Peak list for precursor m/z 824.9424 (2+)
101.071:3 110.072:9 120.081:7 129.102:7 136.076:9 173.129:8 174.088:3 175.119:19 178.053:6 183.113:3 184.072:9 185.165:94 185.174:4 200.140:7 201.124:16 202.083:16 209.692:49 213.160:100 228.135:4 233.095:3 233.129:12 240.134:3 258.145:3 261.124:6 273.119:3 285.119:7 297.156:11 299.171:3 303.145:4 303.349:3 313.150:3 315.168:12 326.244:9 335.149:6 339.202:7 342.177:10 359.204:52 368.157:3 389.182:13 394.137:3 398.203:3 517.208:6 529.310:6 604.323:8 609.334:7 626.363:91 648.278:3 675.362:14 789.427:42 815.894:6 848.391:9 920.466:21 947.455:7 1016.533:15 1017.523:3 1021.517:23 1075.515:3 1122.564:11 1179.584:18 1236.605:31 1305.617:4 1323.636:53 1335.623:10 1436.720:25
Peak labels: y1 175.119, y3 359.204, y5 529.310, y6 626.363, y7 789.427, y8 920.466, y9 1021.517, y10 1122.564, y11 1179.584, y12 1236.605, y13 1323.636, y14 1436.720, b2 213.160, b3 326.244, y3-NH3 342.177, y6-NH3 609.334, y13-H2O 1305.617, a2 185.165, internal-LS-CO 173.129, internal-LS-H2O 183.113, internal-SGG-H2O 184.072, internal-LS 201.124, internal-SGG 202.083, internal-TM 233.095, internal-YP-CO 233.129, internal-LSG-H2O 240.134, internal-LSG 258.145, internal-YP 261.124, internal-LSGG 315.168, immonium Y 136.076
First choice: IVLSGGTTMYPGLPSR [99%]
Mods: none | Chemical formula: C73H121N19O22S | Monoisotopic mass: 1647.8654 Da | Mass error: +2.9 ppm | Explained intensity: 74% | Cleavages seen: 12 of 15 | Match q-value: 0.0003 | Neutral mass: 1647.870 Da | Order not fixed by the main ion series: I1-V2, G12-L13, P14-S15

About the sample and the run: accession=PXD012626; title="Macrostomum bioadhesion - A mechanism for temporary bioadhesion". The sample was sourced from Macrostomum lignano. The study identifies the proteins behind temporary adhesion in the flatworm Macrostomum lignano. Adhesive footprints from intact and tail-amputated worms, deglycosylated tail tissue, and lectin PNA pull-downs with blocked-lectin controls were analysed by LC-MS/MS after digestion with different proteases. Recorded for this sample: strain: DV1; material: tail tissue; extract: deglycosylated. The digest was prepared with trypsin. Instrument used: Q Exactive. Fragmentation used: HCD.